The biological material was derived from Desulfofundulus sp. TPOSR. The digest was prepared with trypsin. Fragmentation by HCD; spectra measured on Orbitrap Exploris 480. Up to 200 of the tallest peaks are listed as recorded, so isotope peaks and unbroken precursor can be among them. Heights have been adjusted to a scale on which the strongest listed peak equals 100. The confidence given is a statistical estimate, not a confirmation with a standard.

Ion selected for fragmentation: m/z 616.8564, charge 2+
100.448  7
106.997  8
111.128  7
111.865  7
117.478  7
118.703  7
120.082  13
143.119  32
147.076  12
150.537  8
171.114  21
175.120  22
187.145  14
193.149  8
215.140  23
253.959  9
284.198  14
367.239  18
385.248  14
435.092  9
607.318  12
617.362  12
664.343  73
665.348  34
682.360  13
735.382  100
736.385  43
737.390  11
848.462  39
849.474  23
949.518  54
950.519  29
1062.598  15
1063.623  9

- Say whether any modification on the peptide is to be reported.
  No modification to report.

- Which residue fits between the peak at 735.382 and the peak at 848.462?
  Observed difference: 113.080. Matching residue: leucine or isoleucine (L/I). Residue mass: 113.084.

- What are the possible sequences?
  GILTLAGFLGDR (0.99)

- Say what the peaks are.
  y1 (175.120), y5 (607.318), y6 (664.343), y7 (735.382), y8 (848.462), y9 (949.518), y10 (1062.598), b2 (171.114), b3 (284.198), b4 (385.248), b4-18 (367.239), a2 (143.119), int LT-28 (187.145), int LT (215.140), imm(F) (120.082), y6 13C (665.348), y7 13C (736.385), y7 13C2 (737.390), y9 13C (950.519)

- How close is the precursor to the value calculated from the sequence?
  Calculated m/z: 616.8535; error: +4.7 ppm.

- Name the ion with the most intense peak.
  m/z 735.382, ion y7, the last 7 residues (AGFLGDR), charge 1+.

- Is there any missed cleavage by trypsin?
  No missed sites.

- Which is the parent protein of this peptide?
  endopeptidase La (SAMN02745219_03050, A0A1M6L4L8, Desulfofundulus thermosubterraneus), residues 626 to 637.